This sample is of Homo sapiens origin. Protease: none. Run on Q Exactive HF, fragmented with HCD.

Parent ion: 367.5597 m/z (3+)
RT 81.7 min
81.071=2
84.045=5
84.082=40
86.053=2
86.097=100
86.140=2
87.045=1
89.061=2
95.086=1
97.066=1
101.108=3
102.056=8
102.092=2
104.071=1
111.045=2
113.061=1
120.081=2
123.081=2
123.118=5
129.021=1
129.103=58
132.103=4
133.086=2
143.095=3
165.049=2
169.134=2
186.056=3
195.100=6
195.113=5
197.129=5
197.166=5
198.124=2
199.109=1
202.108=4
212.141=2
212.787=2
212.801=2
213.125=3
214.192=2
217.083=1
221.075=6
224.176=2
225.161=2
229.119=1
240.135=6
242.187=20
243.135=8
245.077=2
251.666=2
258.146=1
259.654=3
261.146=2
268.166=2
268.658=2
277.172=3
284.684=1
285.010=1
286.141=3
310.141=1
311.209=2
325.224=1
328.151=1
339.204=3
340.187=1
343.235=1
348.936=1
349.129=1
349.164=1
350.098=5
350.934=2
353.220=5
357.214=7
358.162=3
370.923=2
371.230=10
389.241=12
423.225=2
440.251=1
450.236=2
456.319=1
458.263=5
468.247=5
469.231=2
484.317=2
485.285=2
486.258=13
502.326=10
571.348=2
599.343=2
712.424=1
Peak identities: y1 +I 132.103, y2 +E 261.146, y3 +K 389.241, y4 +L 502.326, y4++ 251.666, b2 +KL 242.187, b3 +D 357.214, b4 +E 486.258, b5 +I 599.343, b6 +L 712.424, b8++ +KE 485.285, y2-H2O 243.135, y3-H2O 371.230, y4-H2O 484.317, b2-H2O 224.176, b2-NH3 225.161, b3-H2O 339.204, b3-NH3 340.187, b4-H2O 468.247, b4-NH3 469.231, a1 101.108, a2 214.192, a4 458.263, a5 571.348, DE-CO internal 217.083, LD internal 229.119, KE-H2O internal 240.135, DE internal 245.077, KE internal 258.146, LDE internal 358.162, imm E-H2O 84.045, imm K-NH3 84.082, imm L/I 86.097, imm E 102.056
Plausible peptides:
1. KLDEILKEI [99%]
Chemical formula: C50H89N11O16; Theoretical neutral mass: 1099.6489 Da; Precursor error: +7.6 ppm; Protein: Coronin-1C (CORO1C, Q9ULV4); Position in protein: 440-448